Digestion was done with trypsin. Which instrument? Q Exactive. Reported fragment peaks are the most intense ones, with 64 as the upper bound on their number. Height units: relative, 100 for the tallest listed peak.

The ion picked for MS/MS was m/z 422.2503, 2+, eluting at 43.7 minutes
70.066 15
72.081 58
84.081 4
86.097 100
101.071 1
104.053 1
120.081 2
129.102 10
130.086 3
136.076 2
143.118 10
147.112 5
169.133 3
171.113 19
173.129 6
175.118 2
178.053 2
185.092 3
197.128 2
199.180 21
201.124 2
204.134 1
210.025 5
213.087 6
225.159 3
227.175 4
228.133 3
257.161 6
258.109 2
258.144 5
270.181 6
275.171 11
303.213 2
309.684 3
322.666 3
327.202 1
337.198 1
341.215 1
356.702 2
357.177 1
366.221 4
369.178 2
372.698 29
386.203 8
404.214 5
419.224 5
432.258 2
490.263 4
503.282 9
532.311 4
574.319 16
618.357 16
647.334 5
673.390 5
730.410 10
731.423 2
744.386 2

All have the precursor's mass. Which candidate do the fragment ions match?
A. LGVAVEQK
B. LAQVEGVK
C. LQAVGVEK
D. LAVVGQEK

Answer: A
Match counts for b and y ions: 11 for A, 2 for B, 2 for C and 3 for D.

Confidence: confident
Identified fragments: 147.11 -> y1+, 275.17 -> y2+, 404.21 -> y3+, 503.28 -> y4+, 574.32 -> y5+, 673.39 -> y6+, 337.20 -> y6++, 730.41 -> y7+, 171.11 -> b2+, 270.18 -> b3+, 341.22 -> b4+, 129.10 -> y1-H2O+, 130.09 -> y1-NH3+, 257.16 -> y2-H2O+, 258.14 -> y2-NH3+, 386.20 -> y3-H2O+, 356.70 -> y7-H2O++, 143.12 -> a2+, 228.13 -> internal GVA, 258.11 -> internal EQ, 327.20 -> internal GVAV, 357.18 -> internal VEQ, 72.08 -> immonium V, 84.08 -> immonium K-NH3, 86.10 -> immonium L/I, 101.07 -> immonium Q